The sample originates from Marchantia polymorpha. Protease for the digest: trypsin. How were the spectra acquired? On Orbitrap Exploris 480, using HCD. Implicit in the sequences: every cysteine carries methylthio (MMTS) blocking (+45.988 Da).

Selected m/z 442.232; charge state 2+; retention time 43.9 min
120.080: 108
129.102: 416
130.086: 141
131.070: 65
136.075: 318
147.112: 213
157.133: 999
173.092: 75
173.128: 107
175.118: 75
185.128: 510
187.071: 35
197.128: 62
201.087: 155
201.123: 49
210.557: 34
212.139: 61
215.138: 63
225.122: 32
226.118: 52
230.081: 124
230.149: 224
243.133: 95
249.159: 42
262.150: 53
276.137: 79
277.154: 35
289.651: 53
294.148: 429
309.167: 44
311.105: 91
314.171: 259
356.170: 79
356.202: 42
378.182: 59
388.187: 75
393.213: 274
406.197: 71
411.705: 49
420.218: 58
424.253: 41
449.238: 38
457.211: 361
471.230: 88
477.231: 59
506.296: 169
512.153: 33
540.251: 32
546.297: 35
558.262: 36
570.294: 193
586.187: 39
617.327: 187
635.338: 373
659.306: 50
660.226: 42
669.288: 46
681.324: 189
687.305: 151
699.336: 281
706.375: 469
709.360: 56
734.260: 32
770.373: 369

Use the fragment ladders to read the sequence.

Neutral precursor mass: 882.449 Da, from m/z 442.232 at charge 2+.

For the y series, read from the C-terminus and start from water plus a proton (19.018):
y1 147.112: +128.094 = K
y2 294.148: +147.036 = M(+15.99)
y3 457.211: +163.063 = Y
y4 570.294: +113.083 = L/I
y5 699.336: +129.042 = E
y6 770.373: +71.037 = A
How far from the last y ion to MH+? 113.08 = L/I

b ladder, read from the N-terminal end, beginning with a proton (1.007):
b2 185.128: +184.121 = a gap consistent with A + L/I
b3 314.171: +129.043 = E

Record: peptide LAELYM[Oxidation]K, matched; mass 882.452 Da, calculated. The masses do not tell L from I, so that choice is not read from the ladders.

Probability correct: 0.99
Peak assignments:
y(1)-H2O	129.102
y(1)-NH3	130.086
immonium Y	136.075
y(1)	147.112
a(2)	157.133
int AE-CO	173.092
b(2)	185.128
int AE	201.087
int EL-CO	215.138
int EL-H2O	225.122
y(2)-CH4SO	230.149
int EL	243.133
int LY-CO	249.159
y(2)-H2O	276.137
int LY	277.154
y(2)	294.148
int YM[Oxidation]	311.105
b(3)	314.171
int ELY-H2O	388.187
y(3)-CH4SO	393.213
int ELY	406.197
y(3)	457.211
int AELY	477.231
y(4)-CH4SO	506.296
y(4)	570.294
y(5)-CH4SO	635.338
y(5)-H2O	681.324
y(5)	699.336
y(6)-CH4SO	706.375
y(6)	770.373